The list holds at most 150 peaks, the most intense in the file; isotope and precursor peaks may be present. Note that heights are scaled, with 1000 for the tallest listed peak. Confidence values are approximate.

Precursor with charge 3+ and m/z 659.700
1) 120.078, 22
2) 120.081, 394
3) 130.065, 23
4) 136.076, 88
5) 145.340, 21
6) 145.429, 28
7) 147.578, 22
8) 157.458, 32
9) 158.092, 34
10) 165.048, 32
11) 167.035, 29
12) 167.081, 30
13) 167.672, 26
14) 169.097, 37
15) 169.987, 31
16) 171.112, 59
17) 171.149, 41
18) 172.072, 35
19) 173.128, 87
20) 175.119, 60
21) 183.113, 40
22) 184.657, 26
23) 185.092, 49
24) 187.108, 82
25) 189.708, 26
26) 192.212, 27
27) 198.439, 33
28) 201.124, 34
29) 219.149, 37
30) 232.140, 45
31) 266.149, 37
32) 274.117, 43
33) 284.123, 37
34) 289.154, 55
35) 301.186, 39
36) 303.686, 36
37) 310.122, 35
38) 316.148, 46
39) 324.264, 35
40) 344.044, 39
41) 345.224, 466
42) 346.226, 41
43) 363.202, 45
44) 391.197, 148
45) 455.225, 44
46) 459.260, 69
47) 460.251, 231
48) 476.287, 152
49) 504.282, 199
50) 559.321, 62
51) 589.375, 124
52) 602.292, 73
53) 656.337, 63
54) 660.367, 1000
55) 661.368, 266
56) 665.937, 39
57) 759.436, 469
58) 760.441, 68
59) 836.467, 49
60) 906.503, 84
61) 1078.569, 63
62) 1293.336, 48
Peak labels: 759.436 -> y7, 345.224 -> y3, 120.081 -> imm. F, 460.251 -> y4, 504.282 -> b5, 476.287 -> a5, 391.197 -> int. GLGY, 136.076 -> imm. Y, 173.128 -> int. VT-CO, 906.503 -> y8, 187.108 -> int. SV, 602.292 -> int. PSVGNF, 760.441 -> y7 M+1, 559.321 -> y5, 175.119 -> y1, 171.112 -> b2, 185.092 -> int. PS, 316.148 -> int. TVD, 232.140 -> y2, 455.225 -> int. PSVGN, 346.226 -> y3 M+1, 183.113 -> int. VT-H2O, 169.097 -> int. SV-H2O, 172.072 -> int. GN, 201.124 -> int. VT, 158.092 -> y1-NH3, 167.081 -> int. PS-H2O
Top hit: LGLGYIPSVGNFVTVDLGR
Posterior probability: 0.99
Modifications: none
Intensity explained: 55%
Bond coverage: 9 of 18
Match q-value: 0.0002
Protein: Histidinol-phosphate aminotransferase (hisC, A0A2K8UDF7)
Location: 301-319
Species: Candidatus Thiodictyon
Precursor neutral mass: 1976.078 Da

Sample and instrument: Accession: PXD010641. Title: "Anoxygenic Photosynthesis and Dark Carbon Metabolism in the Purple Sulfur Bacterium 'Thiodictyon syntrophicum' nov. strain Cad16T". The biological source of the sample is Candidatus Thiodictyon syntrophicum str. Cad16. Sample details: strain: Cad16T; genome: GCA_002813775.1; material: cells from in situ dialysis bag culture; medium: autotrophic Pfennig's medium II; setting: Lake Cadagno chemocline, in situ. The protease used was trypsin. The spectra come from Q Exactive, and fragmentation was by HCD.